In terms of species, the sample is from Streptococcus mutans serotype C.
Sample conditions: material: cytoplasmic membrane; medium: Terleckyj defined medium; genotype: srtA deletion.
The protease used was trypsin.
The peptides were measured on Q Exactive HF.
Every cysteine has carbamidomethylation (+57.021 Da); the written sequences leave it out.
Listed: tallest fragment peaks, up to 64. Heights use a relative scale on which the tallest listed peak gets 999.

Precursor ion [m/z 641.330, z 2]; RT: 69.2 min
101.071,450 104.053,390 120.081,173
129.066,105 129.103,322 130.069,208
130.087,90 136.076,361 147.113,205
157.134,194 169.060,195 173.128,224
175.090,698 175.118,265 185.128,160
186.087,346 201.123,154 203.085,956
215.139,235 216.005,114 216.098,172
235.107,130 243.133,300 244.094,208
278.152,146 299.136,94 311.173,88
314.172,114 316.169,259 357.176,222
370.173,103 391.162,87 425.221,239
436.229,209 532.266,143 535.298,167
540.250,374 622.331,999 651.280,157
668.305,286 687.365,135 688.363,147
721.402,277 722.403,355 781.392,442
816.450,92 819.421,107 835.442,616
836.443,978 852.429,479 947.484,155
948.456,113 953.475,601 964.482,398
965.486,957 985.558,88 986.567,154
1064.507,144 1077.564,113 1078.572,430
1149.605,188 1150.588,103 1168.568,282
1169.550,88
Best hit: ISQTALQDFMK - 99%
PTMs: none; Chemical formula: C56H92N14O18S; Matched intensity: 32%; Bond coverage: 10 of 10; Taxon: Streptococcus mutans; Precursor neutral mass: 1280.645 Da
Labelled peaks: 101.071 (immonium Q) | 104.053 (immonium M) | 120.081 (immonium F) | 129.103 (y1-H2O) | 130.087 (y1-NH3) | 147.113 (y1) | 173.128 (a2) | 201.123 (b2) | 278.152 (y2) | 311.173 (b3-H2O) | 357.176 (internal LQD) | 391.162 (internal QDF) | 425.221 (y3) | 532.266 (y9-H2O²⁺) | 540.250 (y4) | 651.280 (y5-NH3) | 668.305 (y5) | 781.392 (y6) | 852.429 (y7) | 953.475 (y8) | 1064.507 (y9-NH3) | 1168.568 (y10)